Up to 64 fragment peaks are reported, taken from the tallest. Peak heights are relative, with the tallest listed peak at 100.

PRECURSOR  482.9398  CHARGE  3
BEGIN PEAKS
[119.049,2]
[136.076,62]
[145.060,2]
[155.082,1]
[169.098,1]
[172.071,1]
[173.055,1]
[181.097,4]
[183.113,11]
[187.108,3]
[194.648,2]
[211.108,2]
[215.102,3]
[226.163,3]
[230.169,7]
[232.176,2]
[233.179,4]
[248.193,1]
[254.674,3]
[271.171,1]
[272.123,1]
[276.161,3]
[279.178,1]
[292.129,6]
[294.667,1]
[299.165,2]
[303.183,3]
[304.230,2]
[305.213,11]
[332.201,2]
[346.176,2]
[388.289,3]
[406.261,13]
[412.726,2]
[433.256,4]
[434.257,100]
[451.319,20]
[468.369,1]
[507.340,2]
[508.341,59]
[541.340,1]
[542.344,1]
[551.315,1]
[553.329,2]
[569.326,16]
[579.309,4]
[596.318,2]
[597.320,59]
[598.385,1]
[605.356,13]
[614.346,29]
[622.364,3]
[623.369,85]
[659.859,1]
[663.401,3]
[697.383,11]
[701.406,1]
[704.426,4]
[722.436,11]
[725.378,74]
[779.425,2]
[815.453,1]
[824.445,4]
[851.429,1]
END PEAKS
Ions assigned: {"y1": 451.319, "y1^2": 226.163, "y2": 508.341, "y2^2": 254.674, "y3": 623.369, "y4": 722.436, "b1": 434.257, "b2": 597.320, "b3": 725.378, "b4": 824.445, "y3-H2O": 605.356, "y4-H2O": 704.426, "b2-H2O": 579.309, "a1": 406.261, "a2": 569.326, "a3": 697.383, "internal-N[+0.9840]G-CO": 145.060, "internal-N[+0.9840]G": 173.055, "internal-VN[+0.9840]-CO": 187.108, "internal-VN[+0.9840]": 215.102, "internal-VN[+0.9840]G": 272.123, "internal-YQ": 292.129, "imm Y": 136.076, "cleaved tag": 305.213}
Candidate sequences:
- [+304.2071]-EYQVN[+0.9840]GK[+304.2071] - 99%
Modifications: a TMTpro tag on the N-terminus, deamidation on N5 and a TMTpro tag on K7 | Elemental formula: C52[13C]14H105N11[15N]4O20 | Calculated mass: 1445.8011 Da | Error: -2.5 ppm | Intensity explained: 82% | Cleavages seen: 6 of 6 | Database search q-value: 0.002 | Measured neutral mass: 1445.798 Da | Stretches of unproven order: none

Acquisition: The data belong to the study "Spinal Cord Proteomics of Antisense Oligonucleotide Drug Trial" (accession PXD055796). The specimen is from Homo sapiens. Digested with trypsin. Spectra from Orbitrap Astral, fragmentation method HCD.